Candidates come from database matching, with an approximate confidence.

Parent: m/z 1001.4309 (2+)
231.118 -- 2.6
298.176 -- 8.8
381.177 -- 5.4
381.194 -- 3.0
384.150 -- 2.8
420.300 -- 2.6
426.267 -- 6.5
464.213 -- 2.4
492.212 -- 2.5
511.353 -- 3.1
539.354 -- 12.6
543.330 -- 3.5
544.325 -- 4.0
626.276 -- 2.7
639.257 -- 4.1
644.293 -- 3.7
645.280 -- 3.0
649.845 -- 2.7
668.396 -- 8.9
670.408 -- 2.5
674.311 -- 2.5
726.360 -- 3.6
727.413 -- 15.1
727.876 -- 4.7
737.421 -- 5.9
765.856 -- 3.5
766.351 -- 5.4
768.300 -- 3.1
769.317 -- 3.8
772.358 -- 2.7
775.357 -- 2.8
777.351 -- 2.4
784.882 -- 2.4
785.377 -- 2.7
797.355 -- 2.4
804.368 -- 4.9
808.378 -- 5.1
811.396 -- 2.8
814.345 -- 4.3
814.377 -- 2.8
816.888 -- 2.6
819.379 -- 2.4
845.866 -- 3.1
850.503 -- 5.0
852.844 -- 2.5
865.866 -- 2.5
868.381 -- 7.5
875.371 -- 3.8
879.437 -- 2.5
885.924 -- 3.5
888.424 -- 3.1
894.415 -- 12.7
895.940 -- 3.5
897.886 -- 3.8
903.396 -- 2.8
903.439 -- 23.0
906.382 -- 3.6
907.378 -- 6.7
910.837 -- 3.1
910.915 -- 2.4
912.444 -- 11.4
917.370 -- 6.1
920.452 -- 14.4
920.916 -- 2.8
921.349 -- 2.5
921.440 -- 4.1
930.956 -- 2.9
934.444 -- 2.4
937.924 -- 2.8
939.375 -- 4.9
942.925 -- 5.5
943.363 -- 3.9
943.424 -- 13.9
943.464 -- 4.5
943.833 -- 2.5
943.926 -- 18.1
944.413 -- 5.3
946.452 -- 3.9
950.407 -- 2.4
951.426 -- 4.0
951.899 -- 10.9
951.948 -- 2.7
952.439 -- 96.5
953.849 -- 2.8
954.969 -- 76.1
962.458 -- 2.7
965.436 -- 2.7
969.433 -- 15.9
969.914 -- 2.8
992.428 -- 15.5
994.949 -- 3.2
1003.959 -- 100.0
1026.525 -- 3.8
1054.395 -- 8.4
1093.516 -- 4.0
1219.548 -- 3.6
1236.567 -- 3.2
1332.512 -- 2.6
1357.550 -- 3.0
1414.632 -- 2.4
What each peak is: 298.176 (b3); 381.177 (y3); 426.267 (b4); 492.212 (y4-H2O); 511.353 (a5); 539.354 (b5); 639.257 (y5); 668.396 (b6); 737.421 (b7-H3PO4); 768.300 (y6); 845.866 (b15-H2O++); 850.503 (b8-H3PO4); 852.844 (y14++); 875.371 (y8-CH4SO); 921.349 (y8-H2O); 939.375 (y8); 952.439 (p-H3PO4++); 969.433 (p-CH4SO++); 992.428 (p-H2O++); 1054.395 (y9)
Candidates:
1) TPVKLES[Phospho]IDGNEEESM[Oxidation]K (99%)
Formula: C79H133N20O36PS; Monoisotopic mass: 2000.8650 Da; Intensity explained: 29%; Bond coverage: 9 of 16; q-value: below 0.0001; From protein: Gem-associated protein 5 (GEMIN5, Q8TEQ6); Residues: 751-767; Precursor neutral mass: 2000.847 Da; Order not fixed by the main ion series: T1-V3, S7-I8, G10-N11, S15-K17

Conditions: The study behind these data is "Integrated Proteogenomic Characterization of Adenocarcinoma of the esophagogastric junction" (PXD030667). Species sampled: Homo sapiens. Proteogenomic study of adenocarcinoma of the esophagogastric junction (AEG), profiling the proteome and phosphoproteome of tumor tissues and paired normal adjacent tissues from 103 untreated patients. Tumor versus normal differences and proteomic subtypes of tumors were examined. Peptides were produced with trypsin as the protease. Instrument = autoflex.